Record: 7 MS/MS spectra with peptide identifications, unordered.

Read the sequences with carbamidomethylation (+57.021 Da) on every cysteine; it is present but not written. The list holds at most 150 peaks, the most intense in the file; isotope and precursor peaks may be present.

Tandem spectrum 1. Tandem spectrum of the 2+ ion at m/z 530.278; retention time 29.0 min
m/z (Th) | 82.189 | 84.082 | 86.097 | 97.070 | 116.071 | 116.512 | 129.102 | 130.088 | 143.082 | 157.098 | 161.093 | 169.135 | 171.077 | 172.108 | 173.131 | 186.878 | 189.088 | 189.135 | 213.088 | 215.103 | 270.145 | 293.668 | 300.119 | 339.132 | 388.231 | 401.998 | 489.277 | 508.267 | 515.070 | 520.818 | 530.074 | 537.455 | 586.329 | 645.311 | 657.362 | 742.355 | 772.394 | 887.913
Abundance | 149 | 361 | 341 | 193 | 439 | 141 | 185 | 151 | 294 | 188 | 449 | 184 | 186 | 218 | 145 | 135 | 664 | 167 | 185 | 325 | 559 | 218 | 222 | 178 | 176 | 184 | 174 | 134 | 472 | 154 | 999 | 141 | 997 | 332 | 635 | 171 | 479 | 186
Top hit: KTEDPTVNR (0.90)
Formula: C43H74N14O17
Matched intensity: 17%
Backbone bonds with an ion: 3 of 8
Fragment ions: 84.082 imm K-NH3, 293.668 y_5++, 388.231 y_3, 489.277 y_4, 586.329 y_5

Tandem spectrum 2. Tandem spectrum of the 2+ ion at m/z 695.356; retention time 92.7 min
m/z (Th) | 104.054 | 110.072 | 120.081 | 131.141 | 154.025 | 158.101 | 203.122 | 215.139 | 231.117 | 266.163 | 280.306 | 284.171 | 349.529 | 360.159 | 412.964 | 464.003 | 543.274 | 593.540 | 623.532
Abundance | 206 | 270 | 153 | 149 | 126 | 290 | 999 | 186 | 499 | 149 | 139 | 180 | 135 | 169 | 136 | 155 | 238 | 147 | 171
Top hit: MVEINFLCVHK (0.90)
Formula: C62H100N16O16S2
Matched intensity: 64%
Backbone bonds with an ion: 4 of 10
Fragment ions: 104.054 imm M, 110.072 imm H, 120.081 imm F, 203.122 a_2, 231.117 b_2, 266.163 y_2-H2O, 284.171 y_2, 360.159 b_3, 543.274 y_4

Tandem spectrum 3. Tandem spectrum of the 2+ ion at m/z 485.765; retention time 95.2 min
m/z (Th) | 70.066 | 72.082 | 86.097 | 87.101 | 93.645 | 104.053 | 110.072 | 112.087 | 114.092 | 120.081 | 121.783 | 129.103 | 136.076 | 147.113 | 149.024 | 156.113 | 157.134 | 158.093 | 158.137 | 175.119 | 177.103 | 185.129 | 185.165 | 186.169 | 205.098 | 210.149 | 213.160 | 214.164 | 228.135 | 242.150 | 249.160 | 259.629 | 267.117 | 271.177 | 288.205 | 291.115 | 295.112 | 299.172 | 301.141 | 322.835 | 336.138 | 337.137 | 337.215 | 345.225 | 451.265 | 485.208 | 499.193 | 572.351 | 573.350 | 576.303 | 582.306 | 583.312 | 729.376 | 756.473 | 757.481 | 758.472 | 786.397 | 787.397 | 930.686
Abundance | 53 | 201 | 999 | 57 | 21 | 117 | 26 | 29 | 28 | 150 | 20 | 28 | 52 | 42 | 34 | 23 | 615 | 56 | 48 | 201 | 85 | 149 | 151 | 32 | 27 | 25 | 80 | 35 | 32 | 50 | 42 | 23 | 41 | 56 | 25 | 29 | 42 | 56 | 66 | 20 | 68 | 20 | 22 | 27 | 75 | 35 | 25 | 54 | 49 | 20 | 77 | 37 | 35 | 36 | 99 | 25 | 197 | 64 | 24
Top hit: ALGFMYIR (0.99)
Formula: C46H71N11O10S
Matched intensity: 69%
Backbone bonds with an ion: 6 of 7
Fragment ions: 86.097 imm L/I, 87.101 imm L/I M+1, 104.053 imm M, 112.087 imm R-NH3, 120.081 imm F, 136.076 imm Y, 157.134 a_2, 158.093 y_1-NH3, 158.137 a_2 M+1, 175.119 y_1, 177.103 internal GF-CO, 185.129 b_2, 205.098 internal GF, 242.150 b_3, 267.117 internal MY-CO, 271.177 y_2-NH3, 288.205 y_2, 295.112 internal MY, 336.138 internal GFM, 337.137 internal GFM M+1, 451.265 y_3, 582.306 y_4, 583.312 y_4 M+1, 729.376 y_5, 786.397 y_6, 787.397 y_6 M+1

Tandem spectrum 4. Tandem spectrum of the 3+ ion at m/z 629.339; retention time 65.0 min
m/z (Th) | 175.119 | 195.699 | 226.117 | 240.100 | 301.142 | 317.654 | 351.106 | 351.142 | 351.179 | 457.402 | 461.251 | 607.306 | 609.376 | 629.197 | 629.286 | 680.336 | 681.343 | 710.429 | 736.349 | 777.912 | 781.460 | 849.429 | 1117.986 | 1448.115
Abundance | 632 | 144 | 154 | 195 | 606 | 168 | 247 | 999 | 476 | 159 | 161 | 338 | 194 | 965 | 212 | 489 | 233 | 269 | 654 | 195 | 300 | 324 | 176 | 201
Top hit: IREPLTAQQLETTTER (0.90)
Formula: C79H136N24O29
Matched intensity: 32%
Backbone bonds with an ion: 7 of 15
Fragment ions: 175.119 y_1, 607.306 y_5, 609.376 b_5, 710.429 b_6, 736.349 y_6, 781.460 b_7, 849.429 y_7

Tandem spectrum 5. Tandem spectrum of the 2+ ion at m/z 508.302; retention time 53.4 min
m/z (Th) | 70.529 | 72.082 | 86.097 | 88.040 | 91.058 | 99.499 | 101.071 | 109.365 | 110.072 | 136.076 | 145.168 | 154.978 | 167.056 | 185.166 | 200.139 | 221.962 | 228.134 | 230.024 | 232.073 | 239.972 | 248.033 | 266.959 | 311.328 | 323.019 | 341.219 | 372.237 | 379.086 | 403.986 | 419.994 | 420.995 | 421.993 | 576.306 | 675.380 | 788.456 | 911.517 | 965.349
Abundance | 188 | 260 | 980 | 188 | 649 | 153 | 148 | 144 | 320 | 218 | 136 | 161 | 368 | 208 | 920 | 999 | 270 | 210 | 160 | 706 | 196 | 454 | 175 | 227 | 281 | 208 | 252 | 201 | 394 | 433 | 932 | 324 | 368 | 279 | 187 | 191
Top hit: NLLVSVQSR (0.90)
Formula: C43H78N14O14
Matched intensity: 31%
Backbone bonds with an ion: 3 of 8
Fragment ions: 72.082 imm V, 86.097 imm L/I, 101.071 imm Q, 200.139 a_2, 228.134 b_2, 341.219 b_3, 576.306 y_5, 675.380 y_6, 788.456 y_7

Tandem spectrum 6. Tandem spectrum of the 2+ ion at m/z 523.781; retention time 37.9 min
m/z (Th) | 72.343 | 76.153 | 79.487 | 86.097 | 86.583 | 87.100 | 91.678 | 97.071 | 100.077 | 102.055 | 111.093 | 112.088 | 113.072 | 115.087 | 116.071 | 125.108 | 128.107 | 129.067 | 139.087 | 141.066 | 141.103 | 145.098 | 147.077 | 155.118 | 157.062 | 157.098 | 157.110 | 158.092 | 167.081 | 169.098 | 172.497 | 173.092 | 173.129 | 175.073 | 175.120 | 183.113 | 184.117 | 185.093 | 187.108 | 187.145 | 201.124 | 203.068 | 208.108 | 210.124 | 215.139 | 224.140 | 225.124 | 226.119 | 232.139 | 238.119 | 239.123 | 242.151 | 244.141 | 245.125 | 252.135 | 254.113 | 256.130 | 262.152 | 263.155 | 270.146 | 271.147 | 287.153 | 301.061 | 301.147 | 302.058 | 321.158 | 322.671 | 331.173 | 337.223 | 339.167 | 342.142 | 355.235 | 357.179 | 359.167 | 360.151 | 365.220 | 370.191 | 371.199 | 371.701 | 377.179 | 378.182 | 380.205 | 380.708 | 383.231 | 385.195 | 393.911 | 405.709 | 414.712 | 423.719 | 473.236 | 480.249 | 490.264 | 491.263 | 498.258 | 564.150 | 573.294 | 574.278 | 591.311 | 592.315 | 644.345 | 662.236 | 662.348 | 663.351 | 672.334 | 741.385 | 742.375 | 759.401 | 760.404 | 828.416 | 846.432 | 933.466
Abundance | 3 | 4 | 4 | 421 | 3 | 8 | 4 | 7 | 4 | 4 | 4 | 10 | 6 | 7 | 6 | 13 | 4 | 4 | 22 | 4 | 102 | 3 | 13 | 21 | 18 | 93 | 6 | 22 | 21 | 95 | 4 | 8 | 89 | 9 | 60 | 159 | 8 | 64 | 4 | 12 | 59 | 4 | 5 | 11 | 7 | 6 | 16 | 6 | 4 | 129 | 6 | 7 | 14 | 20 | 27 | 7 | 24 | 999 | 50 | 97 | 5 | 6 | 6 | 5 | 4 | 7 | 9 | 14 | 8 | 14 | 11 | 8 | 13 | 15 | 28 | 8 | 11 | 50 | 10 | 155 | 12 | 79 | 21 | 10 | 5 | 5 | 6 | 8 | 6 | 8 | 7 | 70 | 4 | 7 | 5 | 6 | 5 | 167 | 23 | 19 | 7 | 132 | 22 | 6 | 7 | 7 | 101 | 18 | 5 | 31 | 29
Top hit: TVNRQWSR (0.90)
Formula: C44H71N17O13
Matched intensity: 38%
Backbone bonds with an ion: 3 of 7
Fragment ions: 112.088 imm R-NH3, 157.110 y_1-H2O, 158.092 y_1-NH3, 173.129 a_2, 175.120 y_1, 183.113 b_2-H2O, 184.117 b_2-H2O M+1, 201.124 b_2, 244.141 y_2-H2O, 245.125 y_2-NH3, 262.152 y_2, 263.155 y_2 M+1, 414.712 y_6-H2O++, 423.719 y_6++, 828.416 y_6-H2O, 846.432 y_6

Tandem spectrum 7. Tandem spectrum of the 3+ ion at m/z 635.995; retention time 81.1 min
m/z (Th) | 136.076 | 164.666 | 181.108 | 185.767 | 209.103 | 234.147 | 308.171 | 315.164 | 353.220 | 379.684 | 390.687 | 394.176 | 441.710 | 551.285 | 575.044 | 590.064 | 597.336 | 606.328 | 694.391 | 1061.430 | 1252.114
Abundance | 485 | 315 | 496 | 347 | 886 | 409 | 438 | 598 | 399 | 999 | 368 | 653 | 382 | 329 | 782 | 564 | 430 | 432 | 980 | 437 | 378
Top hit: AHVSPHEMLQAVVLCSK (0.90)
Formula: C82H136N24O24S2
Matched intensity: 44%
Backbone bonds with an ion: 7 of 16
Fragment ions: 181.108 a_2, 209.103 b_2, 234.147 y_2, 308.171 b_3, 315.164 b_6++, 379.684 b_7++, 394.176 y_3, 606.328 y_5

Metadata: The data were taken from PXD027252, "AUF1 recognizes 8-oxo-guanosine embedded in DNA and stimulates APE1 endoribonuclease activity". Origin (species): Homo sapiens. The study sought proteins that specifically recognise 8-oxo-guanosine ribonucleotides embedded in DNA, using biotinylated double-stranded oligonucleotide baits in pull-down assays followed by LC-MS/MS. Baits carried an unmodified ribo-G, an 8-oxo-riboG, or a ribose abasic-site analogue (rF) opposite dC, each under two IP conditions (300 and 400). The enzyme used for digestion was trypsin. Instrument used: Q Exactive. Fragmentation used: HCD.